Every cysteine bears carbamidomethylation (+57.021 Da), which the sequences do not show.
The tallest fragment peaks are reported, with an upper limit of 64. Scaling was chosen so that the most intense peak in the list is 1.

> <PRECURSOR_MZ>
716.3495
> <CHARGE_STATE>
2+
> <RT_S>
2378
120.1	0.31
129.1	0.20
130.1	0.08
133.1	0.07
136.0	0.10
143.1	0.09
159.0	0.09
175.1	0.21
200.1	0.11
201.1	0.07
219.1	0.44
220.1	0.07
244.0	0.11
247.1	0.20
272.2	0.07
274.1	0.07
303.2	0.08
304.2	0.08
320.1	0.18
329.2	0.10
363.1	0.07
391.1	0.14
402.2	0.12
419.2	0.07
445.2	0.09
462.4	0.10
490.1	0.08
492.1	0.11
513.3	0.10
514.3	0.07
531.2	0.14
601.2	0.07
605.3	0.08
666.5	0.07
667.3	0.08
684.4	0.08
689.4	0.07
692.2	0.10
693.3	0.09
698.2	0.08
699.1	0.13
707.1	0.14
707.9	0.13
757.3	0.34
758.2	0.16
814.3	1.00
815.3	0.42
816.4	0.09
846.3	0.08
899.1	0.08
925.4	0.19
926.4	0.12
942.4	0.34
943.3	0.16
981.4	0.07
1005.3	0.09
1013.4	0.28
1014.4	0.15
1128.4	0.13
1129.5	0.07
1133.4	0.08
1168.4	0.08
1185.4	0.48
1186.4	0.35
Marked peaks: 175.1 (y1+), 303.2 (y2+), 402.2 (y3+), 531.2 (y4+), 757.3 (y6+), 814.3 (y7+), 942.4 (y8+), 1013.4 (y9+), 1128.4 (y10+), 1185.4 (y11+), 247.1 (b2+), 419.2 (b4+), 490.1 (b5+), 1129.5 (b11+), 925.4 (y8-NH3+), 1168.4 (y11-NH3+), 601.2 (b6-NH3+), 219.1 (a2+), 391.1 (a4+), 707.1 (prec-H2O++), 120.1 (Imm-F), 758.2 (y6+ iso1), 815.3 (y7+ iso1), 926.4 (y8-NH3+ iso1), 943.3 (y8+ iso1), 1014.4 (y9+ iso1), 1186.4 (y11+ iso1)
Proposed peptide: VFGDAQGPEEVQR
Confidence: high, 99%
Monoisotopic mass: 1430.6790 Da
Bonds covered: 10 of 12
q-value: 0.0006
Precursor neutral mass: 1430.684 Da
Stretches of unproven order: V1-F2, P8-E9

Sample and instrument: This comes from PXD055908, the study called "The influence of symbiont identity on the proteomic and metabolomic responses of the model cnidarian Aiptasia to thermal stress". Sample organism: Exaiptasia diaphana. Recorded for this sample: material: host tissue fraction (symbionts removed). For digestion, trypsin was used. The instrument in this experiment was Orbitrap Fusion Lumos; ions were fragmented by HCD. Fragments were measured at unit resolution, so match them within 0.5 m/z.